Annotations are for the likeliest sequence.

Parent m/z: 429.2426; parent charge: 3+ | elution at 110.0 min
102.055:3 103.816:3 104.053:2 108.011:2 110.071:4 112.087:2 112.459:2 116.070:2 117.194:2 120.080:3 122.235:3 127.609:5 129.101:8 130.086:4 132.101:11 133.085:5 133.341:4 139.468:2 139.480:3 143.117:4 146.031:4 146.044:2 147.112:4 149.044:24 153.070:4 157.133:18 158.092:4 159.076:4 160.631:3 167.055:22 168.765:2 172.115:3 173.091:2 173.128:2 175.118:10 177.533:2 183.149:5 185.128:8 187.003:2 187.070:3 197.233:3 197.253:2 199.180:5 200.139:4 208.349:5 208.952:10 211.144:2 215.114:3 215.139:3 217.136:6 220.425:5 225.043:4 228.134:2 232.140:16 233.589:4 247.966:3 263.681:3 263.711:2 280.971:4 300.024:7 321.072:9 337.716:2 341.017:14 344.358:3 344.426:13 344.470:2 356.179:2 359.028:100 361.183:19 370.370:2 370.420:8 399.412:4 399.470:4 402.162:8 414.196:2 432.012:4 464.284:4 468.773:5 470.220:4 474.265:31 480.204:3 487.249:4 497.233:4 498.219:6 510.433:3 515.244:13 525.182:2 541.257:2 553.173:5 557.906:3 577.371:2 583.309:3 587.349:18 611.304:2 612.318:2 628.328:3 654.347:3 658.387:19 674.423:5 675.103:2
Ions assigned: {"102.06": "immonium E", "112.09": "immonium R-NH3", "158.09": "y1-NH3", "159.08": "b2", "175.12": "y1", "215.11": "y2-NH3", "232.14": "y2", "361.18": "y3", "402.16": "b4", "414.20": "internal-GENL", "474.27": "y4", "487.25": "a5", "497.23": "b5-H2O", "498.22": "b5-NH3", "515.24": "b5", "587.35": "y5", "611.30": "b6-NH3", "628.33": "b6", "658.39": "y6"}
Best hit: TGENLLALLEGR (confident)
Theoretical neutral mass: 1284.7038 Da; Cleavages seen: 9 of 11; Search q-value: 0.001; Observed mass: 1284.706 Da; Specificity: one end was not made by the enzyme; Residues whose order the peaks leave open: T1-G2, E3-N4

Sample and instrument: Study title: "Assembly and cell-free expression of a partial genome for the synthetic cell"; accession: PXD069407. Digestion: trypsin. The instrument was Q Exactive.